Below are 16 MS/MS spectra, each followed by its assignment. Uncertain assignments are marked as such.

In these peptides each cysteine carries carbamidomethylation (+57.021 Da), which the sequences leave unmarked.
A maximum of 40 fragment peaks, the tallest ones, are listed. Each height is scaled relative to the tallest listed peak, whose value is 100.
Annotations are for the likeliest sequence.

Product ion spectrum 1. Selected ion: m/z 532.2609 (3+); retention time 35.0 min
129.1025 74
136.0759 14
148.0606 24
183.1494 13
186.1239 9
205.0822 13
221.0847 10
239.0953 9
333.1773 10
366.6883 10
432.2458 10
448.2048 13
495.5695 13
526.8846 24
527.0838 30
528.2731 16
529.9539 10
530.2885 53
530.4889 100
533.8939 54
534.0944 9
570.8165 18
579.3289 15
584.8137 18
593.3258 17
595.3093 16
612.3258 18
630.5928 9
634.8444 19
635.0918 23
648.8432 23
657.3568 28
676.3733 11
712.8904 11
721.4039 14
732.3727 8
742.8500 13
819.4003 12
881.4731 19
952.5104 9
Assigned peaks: nothing assigned
Sequence: no confident match

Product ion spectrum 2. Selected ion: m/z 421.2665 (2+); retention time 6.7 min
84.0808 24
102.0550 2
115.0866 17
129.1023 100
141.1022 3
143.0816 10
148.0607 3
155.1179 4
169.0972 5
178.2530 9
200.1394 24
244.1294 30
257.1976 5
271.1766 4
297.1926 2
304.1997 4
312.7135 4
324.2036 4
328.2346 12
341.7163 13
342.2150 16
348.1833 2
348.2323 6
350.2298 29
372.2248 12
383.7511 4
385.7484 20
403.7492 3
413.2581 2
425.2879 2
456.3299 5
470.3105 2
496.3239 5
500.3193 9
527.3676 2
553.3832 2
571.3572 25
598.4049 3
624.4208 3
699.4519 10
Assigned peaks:
* 84.0808 = imm. K-NH3
* 115.0866 = a2
* 141.1022 = PA-CO internal
* 143.0816 = b2
* 169.0972 = PA internal
* 200.1394 = AK internal
* 244.1294 = y3
* 257.1976 = KK internal
* 271.1766 = b3
* 297.1926 = KPA internal
* 324.2036 = b4-H2O
* 328.2346 = KAK internal
* 341.7163 = y7-NH3++
* 342.2150 = b4
* 348.2323 = b7++
* 350.2298 = y7++
* 372.2248 = y4
* 383.7511 = b8++
* 385.7484 = y8++
* 425.2879 = AKKP internal
* 456.3299 = KAKK internal
* 470.3105 = b5
* 500.3193 = y5
* 571.3572 = y6
* 598.4049 = b6
* 699.4519 = y7
Sequence: AAKAKKPAG
Confidence: good
Next best: none found

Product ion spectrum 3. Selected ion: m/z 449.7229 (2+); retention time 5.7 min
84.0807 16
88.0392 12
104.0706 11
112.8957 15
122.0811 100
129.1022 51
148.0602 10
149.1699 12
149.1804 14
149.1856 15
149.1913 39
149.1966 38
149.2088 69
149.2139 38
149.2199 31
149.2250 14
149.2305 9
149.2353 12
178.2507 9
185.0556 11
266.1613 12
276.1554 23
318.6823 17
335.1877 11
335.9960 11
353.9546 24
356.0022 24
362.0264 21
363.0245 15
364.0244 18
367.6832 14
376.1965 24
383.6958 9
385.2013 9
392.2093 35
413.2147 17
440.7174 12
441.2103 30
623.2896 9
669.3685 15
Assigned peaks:
* 84.0807 = imm. K-NH3
* 88.0392 = a1
* 148.0602 = y1
* 276.1554 = y2
* 335.1877 = y5++
* 367.6832 = b6-NH3++
* 376.1965 = b6++
* 383.6958 = y6-NH3++
* 392.2093 = y6++
* 413.2147 = y3
* 440.7174 = precursor-H2O++
* 441.2103 = precursor-NH3++
* 623.2896 = b5
* 669.3685 = y5
Sequence: DNKQHKE
Confidence: good
Next best: none found

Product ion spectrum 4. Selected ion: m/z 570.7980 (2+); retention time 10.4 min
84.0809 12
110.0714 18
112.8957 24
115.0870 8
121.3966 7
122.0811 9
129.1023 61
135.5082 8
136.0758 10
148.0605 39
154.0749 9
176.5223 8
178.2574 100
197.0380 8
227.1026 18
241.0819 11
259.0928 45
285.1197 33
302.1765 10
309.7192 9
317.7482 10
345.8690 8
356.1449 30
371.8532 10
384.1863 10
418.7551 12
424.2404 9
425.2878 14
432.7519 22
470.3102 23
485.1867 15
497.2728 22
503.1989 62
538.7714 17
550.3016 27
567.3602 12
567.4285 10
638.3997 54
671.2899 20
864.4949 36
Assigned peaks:
* 84.0809 = imm. K-NH3
* 148.0605 = y1
* 227.1026 = PE internal
* 259.0928 = y2-H2O
* 356.1449 = PEE internal
* 424.2404 = b9-NH3++
* 432.7519 = b9++
* 470.3102 = b5
* 485.1867 = y4-H2O
* 497.2728 = b10++
* 503.1989 = y4
* 567.3602 = b6
* 638.3997 = b7
* 671.2899 = y6
* 864.4949 = b9
Sequence: KKAAAPAPEEE
Confidence: good
Next best: none found

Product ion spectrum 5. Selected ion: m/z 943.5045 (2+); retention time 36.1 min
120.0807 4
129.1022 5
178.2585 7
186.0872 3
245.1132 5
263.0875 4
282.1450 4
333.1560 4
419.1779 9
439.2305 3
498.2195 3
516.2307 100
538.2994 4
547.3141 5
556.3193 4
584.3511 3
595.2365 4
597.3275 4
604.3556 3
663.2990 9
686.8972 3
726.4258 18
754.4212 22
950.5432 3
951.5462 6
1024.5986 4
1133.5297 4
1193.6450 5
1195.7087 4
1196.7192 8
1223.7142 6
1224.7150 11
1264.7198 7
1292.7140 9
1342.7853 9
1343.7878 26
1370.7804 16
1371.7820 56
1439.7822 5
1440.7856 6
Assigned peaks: nothing assigned
Sequence: not identified

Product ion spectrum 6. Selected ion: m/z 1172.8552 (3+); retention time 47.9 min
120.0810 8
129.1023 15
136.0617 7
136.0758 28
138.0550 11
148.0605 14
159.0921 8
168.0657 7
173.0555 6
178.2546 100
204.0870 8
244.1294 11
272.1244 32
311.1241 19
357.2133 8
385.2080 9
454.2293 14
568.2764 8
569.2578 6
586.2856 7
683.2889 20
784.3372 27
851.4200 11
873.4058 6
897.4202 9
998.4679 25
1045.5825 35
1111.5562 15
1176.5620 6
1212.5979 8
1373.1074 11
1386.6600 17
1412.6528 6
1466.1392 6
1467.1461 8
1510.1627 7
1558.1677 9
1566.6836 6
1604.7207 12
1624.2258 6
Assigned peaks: nothing assigned
Sequence: no confident match

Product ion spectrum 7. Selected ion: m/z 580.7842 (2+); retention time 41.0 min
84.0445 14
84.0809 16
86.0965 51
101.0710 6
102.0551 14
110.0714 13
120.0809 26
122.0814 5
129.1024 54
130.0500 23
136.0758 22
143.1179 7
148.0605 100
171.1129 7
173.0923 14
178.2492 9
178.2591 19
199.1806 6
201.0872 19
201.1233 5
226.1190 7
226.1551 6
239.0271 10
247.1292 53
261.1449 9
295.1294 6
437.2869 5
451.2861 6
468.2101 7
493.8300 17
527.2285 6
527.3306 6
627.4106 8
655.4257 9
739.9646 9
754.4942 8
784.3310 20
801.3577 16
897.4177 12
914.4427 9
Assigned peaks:
* 84.0445 = imm. E-H2O
* 86.0965 = imm. L/I
* 101.0710 = imm. Q
* 102.0551 = imm. E
* 130.0500 = y1-H2O
* 143.1179 = LG-CO internal
* 148.0605 = y1
* 171.1129 = LG internal
* 173.0923 = a2
* 201.0872 = b2
* 247.1292 = y2
* 468.2101 = b5-NH3
* 784.3310 = b8-NH3
* 801.3577 = b8
* 897.4177 = b9-NH3
* 914.4427 = b9
Sequence: AELGNMQGLVE
Confidence: good
Next best: none found

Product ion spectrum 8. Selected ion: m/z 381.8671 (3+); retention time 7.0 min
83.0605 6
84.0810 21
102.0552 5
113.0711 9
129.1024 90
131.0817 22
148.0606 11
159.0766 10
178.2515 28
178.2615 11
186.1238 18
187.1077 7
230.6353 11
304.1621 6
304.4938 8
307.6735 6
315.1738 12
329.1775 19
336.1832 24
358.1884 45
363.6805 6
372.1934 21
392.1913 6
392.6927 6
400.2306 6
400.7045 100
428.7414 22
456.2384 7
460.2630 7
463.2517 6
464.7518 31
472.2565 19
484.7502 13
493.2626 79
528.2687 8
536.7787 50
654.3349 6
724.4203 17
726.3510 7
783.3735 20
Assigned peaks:
* 84.0810 = imm. K-NH3
* 102.0552 = imm. E
* 131.0817 = a2
* 148.0606 = y1
* 159.0766 = b2
* 186.1238 = GK internal
* 230.6353 = y3++
* 304.1621 = y2
* 329.1775 = y9+++
* 358.1884 = y10+++
* 363.6805 = y6-NH3++
* 372.1934 = y6++
* 392.1913 = y7-NH3++
* 400.7045 = y7++
* 456.2384 = y8-NH3++
* 460.2630 = y3
* 464.7518 = y8++
* 484.7502 = y9-NH3++
* 493.2626 = y9++
* 528.2687 = y10-NH3++
* 536.7787 = y10++
* 726.3510 = y6-NH3
* 783.3735 = y7-NH3
Sequence: ASGKGPGERRE
Confidence: firm
Next best: none found

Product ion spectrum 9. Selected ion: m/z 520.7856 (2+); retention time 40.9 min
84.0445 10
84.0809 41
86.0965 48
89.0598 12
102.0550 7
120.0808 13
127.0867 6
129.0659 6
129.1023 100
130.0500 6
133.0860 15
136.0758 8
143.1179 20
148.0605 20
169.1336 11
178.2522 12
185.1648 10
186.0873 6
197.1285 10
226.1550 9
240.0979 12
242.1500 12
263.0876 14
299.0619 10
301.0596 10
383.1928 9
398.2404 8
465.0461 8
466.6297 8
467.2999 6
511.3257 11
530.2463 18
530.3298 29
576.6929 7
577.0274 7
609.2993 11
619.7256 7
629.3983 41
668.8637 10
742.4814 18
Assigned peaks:
* 84.0445 = imm. E-H2O
* 86.0965 = imm. L/I
* 102.0550 = imm. E
* 130.0500 = y1-H2O
* 148.0605 = y1
* 242.1500 = b2
* 263.0876 = y2
* 383.1928 = PVAD internal
* 398.2404 = b4
* 511.3257 = b5
* 530.2463 = y5
Sequence: LQVGIPVADE
Confidence: good
Next best: none found

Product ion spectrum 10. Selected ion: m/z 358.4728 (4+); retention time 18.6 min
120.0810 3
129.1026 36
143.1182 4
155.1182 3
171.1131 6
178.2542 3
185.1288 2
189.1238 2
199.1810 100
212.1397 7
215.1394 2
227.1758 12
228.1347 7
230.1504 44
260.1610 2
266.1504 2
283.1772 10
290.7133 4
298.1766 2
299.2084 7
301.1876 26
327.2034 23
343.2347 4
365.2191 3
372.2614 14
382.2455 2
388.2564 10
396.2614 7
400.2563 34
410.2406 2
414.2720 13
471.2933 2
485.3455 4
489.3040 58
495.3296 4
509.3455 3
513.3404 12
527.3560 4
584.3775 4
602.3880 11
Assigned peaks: nothing assigned
Sequence: no peptide assigned

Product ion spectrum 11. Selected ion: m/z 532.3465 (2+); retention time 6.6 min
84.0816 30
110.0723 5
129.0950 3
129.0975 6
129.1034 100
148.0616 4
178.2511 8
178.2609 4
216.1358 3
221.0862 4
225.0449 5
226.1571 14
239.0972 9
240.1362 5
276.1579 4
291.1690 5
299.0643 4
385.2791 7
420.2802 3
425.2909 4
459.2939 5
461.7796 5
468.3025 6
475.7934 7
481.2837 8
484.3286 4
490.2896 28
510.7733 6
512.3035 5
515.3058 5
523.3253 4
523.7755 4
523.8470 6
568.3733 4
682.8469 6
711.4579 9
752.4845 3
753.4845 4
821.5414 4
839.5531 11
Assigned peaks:
* 84.0816 = imm. K-NH3
* 110.0723 = imm. H
* 129.1034 = y1-H2O
* 240.1362 = b2
* 459.2939 = b7++
* 568.3733 = y4
Sequence: [Gln->pyro-Glu]-QKKKHKRK
Confidence: tentative
Next best: none found

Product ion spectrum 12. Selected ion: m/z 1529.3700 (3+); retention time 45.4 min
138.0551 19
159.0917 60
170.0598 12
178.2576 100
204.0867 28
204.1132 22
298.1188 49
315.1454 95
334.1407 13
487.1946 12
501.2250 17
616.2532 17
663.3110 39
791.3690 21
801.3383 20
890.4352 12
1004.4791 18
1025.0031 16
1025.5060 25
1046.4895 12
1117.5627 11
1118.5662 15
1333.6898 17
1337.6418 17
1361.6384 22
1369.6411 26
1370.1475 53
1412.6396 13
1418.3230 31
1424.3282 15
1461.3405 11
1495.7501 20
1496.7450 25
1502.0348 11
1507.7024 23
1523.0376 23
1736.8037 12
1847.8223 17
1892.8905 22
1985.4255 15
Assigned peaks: nothing assigned
Sequence: not identified

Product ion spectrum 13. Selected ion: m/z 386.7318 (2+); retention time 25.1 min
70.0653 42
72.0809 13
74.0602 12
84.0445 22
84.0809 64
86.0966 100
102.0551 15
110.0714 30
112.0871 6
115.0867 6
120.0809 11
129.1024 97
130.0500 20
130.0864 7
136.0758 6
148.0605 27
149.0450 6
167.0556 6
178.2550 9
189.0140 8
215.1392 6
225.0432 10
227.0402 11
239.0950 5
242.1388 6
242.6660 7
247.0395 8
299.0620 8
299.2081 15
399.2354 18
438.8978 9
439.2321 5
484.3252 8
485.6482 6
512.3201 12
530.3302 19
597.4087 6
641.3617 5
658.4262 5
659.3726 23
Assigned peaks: nothing assigned
Sequence: none found

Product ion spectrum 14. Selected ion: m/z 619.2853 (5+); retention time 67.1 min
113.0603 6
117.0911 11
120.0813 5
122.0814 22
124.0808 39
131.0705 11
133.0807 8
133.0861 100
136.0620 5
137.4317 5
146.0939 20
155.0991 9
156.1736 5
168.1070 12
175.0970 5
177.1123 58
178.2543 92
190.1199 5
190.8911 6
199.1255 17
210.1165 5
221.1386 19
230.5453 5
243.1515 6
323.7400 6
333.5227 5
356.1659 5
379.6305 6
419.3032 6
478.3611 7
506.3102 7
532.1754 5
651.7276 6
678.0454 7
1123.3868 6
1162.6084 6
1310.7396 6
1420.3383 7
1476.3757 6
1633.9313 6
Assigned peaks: nothing assigned
Sequence: none found

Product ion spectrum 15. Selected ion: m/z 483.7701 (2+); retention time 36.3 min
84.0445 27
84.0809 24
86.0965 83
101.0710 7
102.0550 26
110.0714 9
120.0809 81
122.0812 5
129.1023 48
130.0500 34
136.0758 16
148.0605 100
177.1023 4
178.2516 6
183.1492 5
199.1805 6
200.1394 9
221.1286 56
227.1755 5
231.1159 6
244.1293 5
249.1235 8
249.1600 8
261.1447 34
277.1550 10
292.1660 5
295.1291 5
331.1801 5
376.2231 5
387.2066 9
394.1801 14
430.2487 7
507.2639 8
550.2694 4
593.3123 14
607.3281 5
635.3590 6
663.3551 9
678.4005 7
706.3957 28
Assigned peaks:
* 84.0445 = imm. E-H2O
* 84.0809 = imm. K-NH3
* 86.0965 = imm. L/I
* 102.0550 = imm. E
* 130.0500 = y1-H2O
* 136.0758 = imm. Y
* 148.0605 = y1
* 199.1805 = LL-CO internal
* 200.1394 = b2
* 227.1755 = LL internal
* 231.1159 = MV internal
* 249.1600 = YL-CO internal
* 261.1447 = y2
* 277.1550 = YL internal
* 331.1801 = b3
* 376.2231 = VYL internal
* 394.1801 = MVY internal
* 430.2487 = b4
* 507.2639 = MVYL internal
* 593.3123 = b5
* 678.4005 = a6
* 706.3957 = b6
Sequence: AKMVYLLE
Confidence: good
Next best: none found

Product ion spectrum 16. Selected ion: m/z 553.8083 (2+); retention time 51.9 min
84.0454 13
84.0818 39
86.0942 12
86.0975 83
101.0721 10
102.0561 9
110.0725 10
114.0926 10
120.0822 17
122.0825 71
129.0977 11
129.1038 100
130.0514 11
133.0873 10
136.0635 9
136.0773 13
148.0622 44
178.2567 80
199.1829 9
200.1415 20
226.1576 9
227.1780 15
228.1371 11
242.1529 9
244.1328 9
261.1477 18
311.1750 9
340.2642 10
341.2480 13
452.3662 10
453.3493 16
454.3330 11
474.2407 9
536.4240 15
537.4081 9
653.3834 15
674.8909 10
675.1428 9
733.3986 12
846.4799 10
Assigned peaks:
* 84.0454 = imm. E-H2O
* 86.0975 = imm. L/I
* 101.0721 = imm. Q
* 102.0561 = imm. E
* 130.0514 = y1-H2O
* 136.0773 = imm. Y
* 148.0622 = y1
* 200.1415 = a2
* 228.1371 = b2
* 261.1477 = y2
* 311.1750 = b3-H2O
* 474.2407 = b4-H2O
* 733.3986 = b6
* 846.4799 = b7
Sequence: NLTYLQLLE
Confidence: good
Next best: none found

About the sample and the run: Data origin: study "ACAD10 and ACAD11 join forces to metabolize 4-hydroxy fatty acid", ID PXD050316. The sample derives from Homo sapiens. The protein sample was treated with Glu-C for digestion. Instrument: Orbitrap Fusion Lumos (fragmentation by HCD).